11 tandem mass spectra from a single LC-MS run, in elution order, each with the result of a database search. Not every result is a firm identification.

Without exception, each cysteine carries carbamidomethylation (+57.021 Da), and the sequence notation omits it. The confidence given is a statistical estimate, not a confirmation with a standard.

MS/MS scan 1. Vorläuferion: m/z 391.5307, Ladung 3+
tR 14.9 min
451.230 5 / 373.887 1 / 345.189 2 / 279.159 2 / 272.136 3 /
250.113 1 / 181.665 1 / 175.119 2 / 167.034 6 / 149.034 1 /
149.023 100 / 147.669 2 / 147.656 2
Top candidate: RDPDREATGR
Confidence: 90%
Theoretical neutral mass: 1171.5694 Da; Bond coverage: 3 of 9
Matched peaks:
- y1, 175.119
- b2, 272.136
- y6(2+), 345.189
- y8(2+), 451.230

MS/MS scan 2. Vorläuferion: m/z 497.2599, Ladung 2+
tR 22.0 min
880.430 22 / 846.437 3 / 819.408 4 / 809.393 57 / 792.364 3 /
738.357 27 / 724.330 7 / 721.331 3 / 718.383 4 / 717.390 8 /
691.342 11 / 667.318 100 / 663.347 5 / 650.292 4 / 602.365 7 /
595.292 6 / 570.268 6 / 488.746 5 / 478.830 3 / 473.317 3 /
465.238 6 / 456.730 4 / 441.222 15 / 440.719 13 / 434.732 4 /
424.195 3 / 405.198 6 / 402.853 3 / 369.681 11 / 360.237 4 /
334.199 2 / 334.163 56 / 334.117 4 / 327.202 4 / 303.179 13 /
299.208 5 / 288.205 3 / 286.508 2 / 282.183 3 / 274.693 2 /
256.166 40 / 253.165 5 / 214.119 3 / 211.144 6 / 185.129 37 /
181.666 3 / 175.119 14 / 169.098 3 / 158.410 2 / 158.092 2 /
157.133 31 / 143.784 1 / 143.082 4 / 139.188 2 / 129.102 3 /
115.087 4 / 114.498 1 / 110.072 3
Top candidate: LAAAPEHER
Confidence: 99%
Theoretical neutral mass: 992.5039 Da; Bond coverage: 7 of 8
Matched peaks:
- immonium H, 110.072
- internal AA-CO, 115.087
- internal AA, 143.082
- a2, 157.133
- y1-NH3, 158.092
- internal AP, 169.098
- y1, 175.119
- b2, 185.129
- internal AAA, 214.119
- b3, 256.166
- a4, 299.208
- b4, 327.202
- y5(2+), 334.163
- y6(2+), 369.681
- y7(2+), 405.198
- y3-NH3, 424.195
- y8(2+), 440.719
- y3, 441.222
- p-NH3(2+), 488.746
- y4, 570.268
- y5-NH3, 650.292
- y5, 667.318
- y6-NH3, 721.331
- y6, 738.357
- y7-NH3, 792.364
- y7, 809.393
- b8, 819.408
- y8, 880.430

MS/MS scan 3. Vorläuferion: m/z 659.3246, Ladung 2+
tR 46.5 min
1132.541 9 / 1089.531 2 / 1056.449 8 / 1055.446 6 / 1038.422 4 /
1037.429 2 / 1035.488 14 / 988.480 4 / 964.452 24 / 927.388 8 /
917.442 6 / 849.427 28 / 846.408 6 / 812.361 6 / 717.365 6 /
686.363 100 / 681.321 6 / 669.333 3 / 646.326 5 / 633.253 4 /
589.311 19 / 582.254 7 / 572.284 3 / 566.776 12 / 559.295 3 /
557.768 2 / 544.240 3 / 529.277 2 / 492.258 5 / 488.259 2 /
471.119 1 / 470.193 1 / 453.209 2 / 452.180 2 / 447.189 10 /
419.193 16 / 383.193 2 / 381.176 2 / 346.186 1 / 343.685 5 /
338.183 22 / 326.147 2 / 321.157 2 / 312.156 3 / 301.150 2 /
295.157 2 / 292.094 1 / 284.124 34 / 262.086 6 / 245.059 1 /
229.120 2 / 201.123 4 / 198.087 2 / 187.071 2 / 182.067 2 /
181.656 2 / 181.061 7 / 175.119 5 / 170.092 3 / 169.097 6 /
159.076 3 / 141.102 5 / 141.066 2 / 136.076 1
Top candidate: DLTAAEASAAANGR
Confidence: 90%
Theoretical neutral mass: 1316.6321 Da; Bond coverage: 10 of 13
Matched peaks:
- y1, 175.119
- a2, 201.123
- b2, 229.120
- b3-H2O, 312.156
- y3, 346.186
- b4-H2O, 383.193
- y5, 488.259
- y6, 559.295
- y7, 646.326
- y8, 717.365
- y9, 846.408
- y10, 917.442
- y11, 988.480
- y12, 1089.531
Probably co-isolated: GEPADYPPPGYR, 2+, precursor 659.81. Ions: b2 187.071, b3 284.124, y2 338.183, y4 492.258, y5 589.311, b6 633.253, y6 686.363, y7 849.427, y8 964.452, y9 1035.488, y10 1132.541

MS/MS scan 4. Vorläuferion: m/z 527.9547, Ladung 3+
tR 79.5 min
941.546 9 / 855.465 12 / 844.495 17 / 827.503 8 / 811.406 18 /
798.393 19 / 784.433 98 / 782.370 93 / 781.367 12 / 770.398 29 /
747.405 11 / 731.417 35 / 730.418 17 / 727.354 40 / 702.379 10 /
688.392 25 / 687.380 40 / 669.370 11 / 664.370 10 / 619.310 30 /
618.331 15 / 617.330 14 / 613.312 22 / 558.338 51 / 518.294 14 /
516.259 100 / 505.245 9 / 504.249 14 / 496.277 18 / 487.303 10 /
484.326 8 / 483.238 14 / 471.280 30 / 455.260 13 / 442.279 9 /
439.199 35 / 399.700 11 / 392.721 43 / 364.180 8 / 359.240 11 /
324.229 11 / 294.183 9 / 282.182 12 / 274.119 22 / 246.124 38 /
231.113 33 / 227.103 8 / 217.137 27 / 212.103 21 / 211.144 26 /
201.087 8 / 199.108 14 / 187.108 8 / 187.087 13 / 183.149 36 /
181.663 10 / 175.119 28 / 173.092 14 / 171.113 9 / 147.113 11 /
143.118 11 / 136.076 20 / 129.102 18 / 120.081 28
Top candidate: AEPLAVDPTGLSAAAAK
Confidence: 90%
Theoretical neutral mass: 1580.8410 Da; Bond coverage: 4 of 16
Matched peaks:
- y1-H2O, 129.102
- y1, 147.113
- a2, 173.092
- b2, 201.087
- y6, 518.294
- y8, 688.392
- y16-NH3(2+), 747.405
Probably co-isolated: RFPDPNAPEAQAIR, 3+, precursor 527.94. Ions: y1 175.119, y3 359.240, b4 516.259, y5 558.338, b5 613.312, y6 687.380, b6 727.354, y7 784.433, b7 798.393, y8 855.465

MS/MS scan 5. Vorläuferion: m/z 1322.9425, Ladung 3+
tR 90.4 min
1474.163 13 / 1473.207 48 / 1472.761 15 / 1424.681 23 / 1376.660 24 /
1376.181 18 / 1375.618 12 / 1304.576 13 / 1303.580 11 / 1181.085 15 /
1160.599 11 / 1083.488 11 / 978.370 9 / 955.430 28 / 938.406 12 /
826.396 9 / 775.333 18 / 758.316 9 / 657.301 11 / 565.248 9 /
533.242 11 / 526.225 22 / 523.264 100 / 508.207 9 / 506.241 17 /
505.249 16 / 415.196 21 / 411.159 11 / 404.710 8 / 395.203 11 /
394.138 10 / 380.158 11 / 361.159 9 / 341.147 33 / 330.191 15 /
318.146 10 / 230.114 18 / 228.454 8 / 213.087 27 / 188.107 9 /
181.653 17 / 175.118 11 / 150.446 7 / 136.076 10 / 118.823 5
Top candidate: GYPDQGQGGYPPPYEQRPPVSPGPAAGYGAPGYDQGYR
Confidence: 60%
Matched peaks:
- immonium Y, 136.076
- y1, 175.118
- b3, 318.146
- internal PDQ, 341.147
- y3, 395.203
- internal GYPP, 415.196
- y4-NH3, 506.241
- y4, 523.264
- internal PDQGQ, 526.225
- y10-H2O(2+), 533.242
- y8-NH3, 938.406
- y8, 955.430
- y10, 1083.488
- y23(2+), 1181.085
- y12, 1303.580
- y12+i, 1304.576

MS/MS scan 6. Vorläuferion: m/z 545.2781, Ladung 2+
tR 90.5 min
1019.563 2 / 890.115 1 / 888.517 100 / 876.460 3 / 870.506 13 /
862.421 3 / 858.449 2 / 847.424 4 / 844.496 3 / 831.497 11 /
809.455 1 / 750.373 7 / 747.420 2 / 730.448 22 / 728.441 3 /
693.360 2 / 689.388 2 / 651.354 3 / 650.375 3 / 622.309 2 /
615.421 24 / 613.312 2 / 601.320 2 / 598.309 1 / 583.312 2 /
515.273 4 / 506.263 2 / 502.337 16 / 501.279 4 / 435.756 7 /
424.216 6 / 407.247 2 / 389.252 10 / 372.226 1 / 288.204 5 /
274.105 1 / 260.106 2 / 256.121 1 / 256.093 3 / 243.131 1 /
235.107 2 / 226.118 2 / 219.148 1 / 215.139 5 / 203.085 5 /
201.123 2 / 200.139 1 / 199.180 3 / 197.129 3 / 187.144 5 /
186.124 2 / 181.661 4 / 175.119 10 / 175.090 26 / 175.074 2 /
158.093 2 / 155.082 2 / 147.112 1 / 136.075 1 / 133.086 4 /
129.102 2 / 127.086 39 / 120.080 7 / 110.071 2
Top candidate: ELPGAWNFR
Confidence: 90%
Theoretical neutral mass: 1088.5403 Da; Bond coverage: 5 of 8
Matched peaks:
- immonium F, 120.080
- y1-NH3, 158.093
- y1, 175.119
- a2, 215.139
- b2, 243.131
- y7(2+), 424.216
- y4, 622.309
- y5, 693.360
- y6, 750.373
- y7, 847.424
Probably co-isolated: AMGTDLLTIR, 2+, precursor 545.80. Ions: b2 203.085, b3 260.106, y2 288.204, y3 389.252, y4 502.337, y5 615.421, y6 730.448, y7 831.497, y8 888.517, y9 1019.563

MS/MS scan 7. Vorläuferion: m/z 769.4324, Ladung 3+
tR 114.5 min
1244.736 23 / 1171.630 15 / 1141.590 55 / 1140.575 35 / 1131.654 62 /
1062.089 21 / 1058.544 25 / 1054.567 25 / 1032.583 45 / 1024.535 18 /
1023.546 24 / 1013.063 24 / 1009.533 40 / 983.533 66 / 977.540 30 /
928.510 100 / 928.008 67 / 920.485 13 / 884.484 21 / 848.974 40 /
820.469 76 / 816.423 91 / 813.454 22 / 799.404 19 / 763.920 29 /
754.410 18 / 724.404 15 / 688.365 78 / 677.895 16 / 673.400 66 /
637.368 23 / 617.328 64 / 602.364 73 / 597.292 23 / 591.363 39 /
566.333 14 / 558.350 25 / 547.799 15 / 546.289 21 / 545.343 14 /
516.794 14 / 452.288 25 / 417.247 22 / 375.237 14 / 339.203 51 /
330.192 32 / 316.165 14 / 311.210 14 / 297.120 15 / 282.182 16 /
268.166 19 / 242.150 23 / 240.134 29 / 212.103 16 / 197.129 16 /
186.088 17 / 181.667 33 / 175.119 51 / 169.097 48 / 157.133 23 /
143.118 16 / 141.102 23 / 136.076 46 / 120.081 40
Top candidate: ALPAVSAAVGDQVEVLLDGGIRR
Confidence: 90%
Theoretical neutral mass: 2305.2754 Da; Bond coverage: 10 of 22
Matched peaks:
- a2, 157.133
- y1, 175.119
- b3, 282.182
- b5, 452.288
- y5, 558.350
- y12(2+), 677.895
- y14(2+), 763.920
- y15(2+), 813.454
- y16(2+), 848.974
- y17(2+), 884.484
- y18(2+), 928.008
- y18(2+)+i, 928.510
- y19(2+), 977.540
- y20(2+), 1013.063
Probably co-isolated: VLIHQPSLSGVIQGQFSDLEIQAAEIER, 4+, precursor 770.16. Ions: y3 417.247, y4 546.289, b5 591.363, y5 617.328, y6 688.365, y7 816.423, b10 1032.583, y9 1058.544, b11 1131.654, y10 1171.630, b12 1244.736

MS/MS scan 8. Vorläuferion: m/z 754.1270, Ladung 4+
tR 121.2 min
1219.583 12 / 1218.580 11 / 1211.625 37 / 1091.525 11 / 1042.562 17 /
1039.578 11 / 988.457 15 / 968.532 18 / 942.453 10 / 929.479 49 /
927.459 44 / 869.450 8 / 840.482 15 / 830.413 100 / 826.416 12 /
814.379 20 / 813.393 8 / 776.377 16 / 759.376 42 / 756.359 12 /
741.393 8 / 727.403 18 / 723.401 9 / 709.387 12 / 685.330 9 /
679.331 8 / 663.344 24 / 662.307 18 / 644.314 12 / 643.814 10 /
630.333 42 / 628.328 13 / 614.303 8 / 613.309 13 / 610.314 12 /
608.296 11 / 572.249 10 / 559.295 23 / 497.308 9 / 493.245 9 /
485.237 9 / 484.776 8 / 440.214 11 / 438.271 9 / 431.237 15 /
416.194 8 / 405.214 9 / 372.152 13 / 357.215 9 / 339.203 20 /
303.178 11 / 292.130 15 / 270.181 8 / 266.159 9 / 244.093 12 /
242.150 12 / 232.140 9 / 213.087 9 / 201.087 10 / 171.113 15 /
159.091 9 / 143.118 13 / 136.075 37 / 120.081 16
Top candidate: FGATHVYPDINAALM[Oxidation]GIAEVTYGLM[Oxidation]AQK
Confidence: 90%
Theoretical neutral mass: 3012.4725 Da; Bond coverage: 10 of 27
Matched peaks:
- immonium F, 120.081
- immonium Y, 136.075
- internal GIA, 242.150
- internal PDIN, 440.214
- y4, 493.245
- b11(2+), 608.296
- b6, 613.309
- b12(2+), 643.814
- b12(2+)+i, 644.314
- y6, 663.344
- b13(2+), 679.331
- b7, 776.377
- y7, 826.416
- y8, 927.459
- b9, 988.457
Probably co-isolated: AADWQLEIYQLVAEAQQAGR, 3+, precursor 754.05. Ions: y2 232.140, y3 303.178, y4 431.237, y5 559.295, b5 572.249, y6 630.333, b6 685.330, y7 759.376, b7 814.379, y8 830.413, y9 929.479, y10 1042.562, b10 1218.580

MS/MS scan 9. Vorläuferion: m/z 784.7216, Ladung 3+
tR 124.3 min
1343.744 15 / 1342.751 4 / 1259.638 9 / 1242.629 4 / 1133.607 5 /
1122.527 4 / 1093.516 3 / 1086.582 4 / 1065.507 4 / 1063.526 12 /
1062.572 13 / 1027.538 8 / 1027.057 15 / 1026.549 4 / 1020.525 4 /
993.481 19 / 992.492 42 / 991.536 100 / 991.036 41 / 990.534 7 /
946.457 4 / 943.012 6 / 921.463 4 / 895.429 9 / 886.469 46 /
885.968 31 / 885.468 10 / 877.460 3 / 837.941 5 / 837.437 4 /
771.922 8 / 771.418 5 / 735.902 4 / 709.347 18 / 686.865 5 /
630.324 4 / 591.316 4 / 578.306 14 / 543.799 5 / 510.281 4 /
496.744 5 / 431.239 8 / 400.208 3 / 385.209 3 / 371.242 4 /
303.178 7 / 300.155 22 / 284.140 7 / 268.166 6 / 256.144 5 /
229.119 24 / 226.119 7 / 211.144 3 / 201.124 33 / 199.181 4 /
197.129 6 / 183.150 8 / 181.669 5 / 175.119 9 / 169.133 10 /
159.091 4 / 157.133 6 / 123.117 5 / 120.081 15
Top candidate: ALAEIDEFGFPVAPWMFGAAGR
Confidence: 99%
Theoretical neutral mass: 2351.1409 Da; Bond coverage: 11 of 21
Matched peaks:
- immonium F, 120.081
- a2, 157.133
- immonium W, 159.091
- y1, 175.119
- internal PVA, 268.166
- y3, 303.178
- b4, 385.209
- y5, 431.239
- y9(2+), 496.744
- y6, 578.306
- y12(2+), 630.324
- y7, 709.347
- y8, 895.429
- b9, 946.457
- y9, 992.492
- y10, 1063.526
- b10, 1093.516
- y12, 1259.638

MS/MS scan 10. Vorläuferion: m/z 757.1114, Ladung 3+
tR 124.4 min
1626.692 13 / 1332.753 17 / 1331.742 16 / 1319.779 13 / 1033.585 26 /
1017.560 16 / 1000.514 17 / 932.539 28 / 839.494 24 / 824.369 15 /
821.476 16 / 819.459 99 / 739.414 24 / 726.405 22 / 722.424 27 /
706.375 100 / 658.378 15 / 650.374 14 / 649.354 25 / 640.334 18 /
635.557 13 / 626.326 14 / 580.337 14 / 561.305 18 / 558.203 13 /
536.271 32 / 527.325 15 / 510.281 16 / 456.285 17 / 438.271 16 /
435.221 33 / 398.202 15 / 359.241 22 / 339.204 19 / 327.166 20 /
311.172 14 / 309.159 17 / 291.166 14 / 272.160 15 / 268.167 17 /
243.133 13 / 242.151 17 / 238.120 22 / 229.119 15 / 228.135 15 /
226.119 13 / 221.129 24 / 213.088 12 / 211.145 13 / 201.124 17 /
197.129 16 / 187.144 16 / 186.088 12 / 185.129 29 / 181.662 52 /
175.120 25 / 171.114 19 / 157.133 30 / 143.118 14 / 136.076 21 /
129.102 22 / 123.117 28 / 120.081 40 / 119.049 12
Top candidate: LATAVAAQLVAGGLTIIGITGSSGK
Confidence: 99%
Theoretical neutral mass: 2268.3053 Da; Bond coverage: 14 of 24
Matched peaks:
- y1-H2O, 129.102
- internal AV-CO, 143.118
- a2, 157.133
- internal AV, 171.114
- b2, 185.129
- internal AGG, 186.088
- internal VAG, 228.135
- internal QL, 242.151
- b3-H2O, 268.167
- internal TAV, 272.160
- y3, 291.166
- b4-H2O, 339.204
- y5, 435.221
- b5-H2O, 438.271
- b5, 456.285
- b6, 527.325
- y6, 536.271
- b7-H2O, 580.337
- y7, 649.354
- y8, 706.375
- b8, 726.405
- y9, 819.459
- b9-H2O, 821.476
- b9, 839.494
- y10, 932.539
- y11, 1033.585
- b15-H2O, 1319.779
- y15, 1331.742
- y15+i, 1332.753

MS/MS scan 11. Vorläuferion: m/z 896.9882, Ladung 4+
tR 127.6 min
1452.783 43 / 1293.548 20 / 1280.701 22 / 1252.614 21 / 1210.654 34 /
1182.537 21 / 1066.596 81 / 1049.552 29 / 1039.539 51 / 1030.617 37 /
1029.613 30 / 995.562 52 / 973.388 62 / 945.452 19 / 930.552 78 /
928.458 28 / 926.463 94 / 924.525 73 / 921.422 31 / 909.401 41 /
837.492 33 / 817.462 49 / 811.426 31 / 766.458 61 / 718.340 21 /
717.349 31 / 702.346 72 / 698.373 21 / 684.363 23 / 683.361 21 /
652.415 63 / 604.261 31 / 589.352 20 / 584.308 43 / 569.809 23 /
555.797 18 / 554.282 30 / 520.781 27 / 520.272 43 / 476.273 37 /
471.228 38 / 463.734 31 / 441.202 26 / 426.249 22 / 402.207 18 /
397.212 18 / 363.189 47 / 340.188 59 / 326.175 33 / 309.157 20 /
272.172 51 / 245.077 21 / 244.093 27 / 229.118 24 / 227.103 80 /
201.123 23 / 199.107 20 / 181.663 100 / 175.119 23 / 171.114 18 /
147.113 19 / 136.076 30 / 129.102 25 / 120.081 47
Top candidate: KPTDAAVAGDIVAVAGLPEIMIGDTLAASANPVALPR
Confidence: 90%
Theoretical neutral mass: 3583.9284 Da; Bond coverage: 16 of 36
Matched peaks:
- y1, 175.119
- internal AGD, 244.093
- y2, 272.172
- internal LPE, 340.188
- b9-H2O(2+), 397.212
- b10(2+), 463.734
- internal PEIM, 471.228
- b11(2+), 520.272
- b12(2+), 569.809
- b6, 584.308
- y6, 652.415
- b7, 683.361
- y14(2+), 698.373
- y7, 766.458
- b9, 811.426
- y8, 837.492
- y9, 924.525
- b10, 926.463
- y10, 995.562
- b11, 1039.539
- y11, 1066.596
- y15, 1452.783

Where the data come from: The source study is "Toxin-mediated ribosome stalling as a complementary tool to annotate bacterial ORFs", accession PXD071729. Taxon: Mycobacterium tuberculosis H37Rv. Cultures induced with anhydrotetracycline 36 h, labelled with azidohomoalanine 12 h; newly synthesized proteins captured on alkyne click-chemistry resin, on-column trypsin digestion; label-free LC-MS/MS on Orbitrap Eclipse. Digestion enzyme: trypsin. These spectra were measured on Orbitrap Eclipse.